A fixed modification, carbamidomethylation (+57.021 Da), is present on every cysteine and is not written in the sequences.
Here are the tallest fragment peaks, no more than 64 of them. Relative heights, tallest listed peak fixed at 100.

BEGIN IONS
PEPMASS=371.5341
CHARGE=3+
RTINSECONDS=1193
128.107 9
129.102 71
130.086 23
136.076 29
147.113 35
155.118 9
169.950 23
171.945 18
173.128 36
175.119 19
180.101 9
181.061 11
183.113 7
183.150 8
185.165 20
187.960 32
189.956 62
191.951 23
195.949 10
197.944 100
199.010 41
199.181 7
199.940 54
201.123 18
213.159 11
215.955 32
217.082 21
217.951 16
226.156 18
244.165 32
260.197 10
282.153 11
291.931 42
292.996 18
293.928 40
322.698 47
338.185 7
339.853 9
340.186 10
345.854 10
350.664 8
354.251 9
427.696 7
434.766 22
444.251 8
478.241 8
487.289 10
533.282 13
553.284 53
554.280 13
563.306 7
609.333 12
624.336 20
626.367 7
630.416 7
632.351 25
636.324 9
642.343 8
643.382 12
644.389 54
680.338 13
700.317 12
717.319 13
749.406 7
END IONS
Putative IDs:
1. VTVIM(+15.99)PSHGR, probability 90%
Formula: C47H81N15O14S
Calculated monoisotopic mass: 1111.5808 Da
Cleavages seen: 4 of 9
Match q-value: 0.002
Observed mass: 1111.580 Da
Identified fragments:
| m/z | ion |
|---|---|
| 175.119 | y1 |
| 553.284 | y5 |
| 700.317 | y6 |
| 350.664 | y6^2 |
| 201.123 | b2 |
| 636.324 | y6-64 |
| 749.406 | y7-64 |
| 183.113 | b2-18 |
| 173.128 | a2 |

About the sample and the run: Sample conditions: organism: Metallosphaera javensis and Candidatus Micrarchaeota ARM-1; material: whole cells; treatment: co-culture with symbiont ARM-1. The protease here was trypsin. Spectra from Orbitrap Exploris 480, fragmentation method HCD.